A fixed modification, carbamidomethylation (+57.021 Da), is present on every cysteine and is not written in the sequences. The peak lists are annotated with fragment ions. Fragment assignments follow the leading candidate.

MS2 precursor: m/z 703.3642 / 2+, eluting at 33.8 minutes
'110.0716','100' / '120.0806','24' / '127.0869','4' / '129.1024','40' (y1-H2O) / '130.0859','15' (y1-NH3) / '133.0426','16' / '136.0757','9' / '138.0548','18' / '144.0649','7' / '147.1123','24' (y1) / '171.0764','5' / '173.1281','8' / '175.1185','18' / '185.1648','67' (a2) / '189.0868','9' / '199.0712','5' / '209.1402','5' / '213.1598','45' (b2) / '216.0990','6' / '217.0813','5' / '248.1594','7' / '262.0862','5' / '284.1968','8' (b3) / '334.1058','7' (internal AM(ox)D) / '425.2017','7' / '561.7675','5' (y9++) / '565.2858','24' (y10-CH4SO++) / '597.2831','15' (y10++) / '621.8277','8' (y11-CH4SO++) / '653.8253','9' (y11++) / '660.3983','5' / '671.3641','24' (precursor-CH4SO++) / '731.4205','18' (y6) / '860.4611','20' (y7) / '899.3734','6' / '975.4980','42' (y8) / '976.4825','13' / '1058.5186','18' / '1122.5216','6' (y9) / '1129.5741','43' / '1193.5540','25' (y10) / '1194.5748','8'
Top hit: VLAM(ox)DESMRPIK
Reliability: 99%
Mods: oxidation on M4 | Calculated mass: 1404.7105 Da | Precursor mass error: +2.4 ppm | Backbone bonds with an ion: 7 of 11 | Order taken from the database: S7-I11

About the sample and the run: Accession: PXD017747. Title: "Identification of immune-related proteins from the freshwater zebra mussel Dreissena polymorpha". Taxonomy: Dreissena polymorpha. Protease for the digest: trypsin. The instrument in this experiment was Q Exactive HF.